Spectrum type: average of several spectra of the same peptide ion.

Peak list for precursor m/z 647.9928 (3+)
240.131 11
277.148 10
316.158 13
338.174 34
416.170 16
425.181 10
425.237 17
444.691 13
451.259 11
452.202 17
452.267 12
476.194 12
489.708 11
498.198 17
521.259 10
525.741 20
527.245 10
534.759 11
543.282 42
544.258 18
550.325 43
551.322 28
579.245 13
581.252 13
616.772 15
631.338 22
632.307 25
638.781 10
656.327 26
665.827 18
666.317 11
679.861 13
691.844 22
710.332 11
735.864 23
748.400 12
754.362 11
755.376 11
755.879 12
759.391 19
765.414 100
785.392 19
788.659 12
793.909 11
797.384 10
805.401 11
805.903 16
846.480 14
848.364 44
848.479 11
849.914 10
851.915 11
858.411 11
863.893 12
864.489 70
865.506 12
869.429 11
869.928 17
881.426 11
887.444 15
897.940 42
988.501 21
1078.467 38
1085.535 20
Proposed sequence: FGQTYHNMVVSQVLYR
Confidence: 99%
Intensity explained: 43% | Cleavages seen: 9 of 15 | Stretches of unproven order: T4-N7, M8-V9, S11-Q12, Y15-R16
Ions assigned: 338.174 [y2]; 451.259 [y3]; 550.325 [y4]; 765.414 [y6]; 864.489 [y7]; 805.401 [y13(2+)]; 869.429 [y14(2+)]; 897.940 [y15(2+)]; 848.364 [b7]; 1078.467 [b9]; 748.400 [y6-17]; 846.480 [y7-18]; 579.245 [b5-18]; 416.170 [b7-17(2+)]; 551.322 [y4 isotope]; 805.903 [y13(2+) isotope]; 865.506 [y7 isotope]; 869.928 [y14(2+) isotope]

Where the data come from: Material from Zea mays was analysed. Fragmentation used: CID.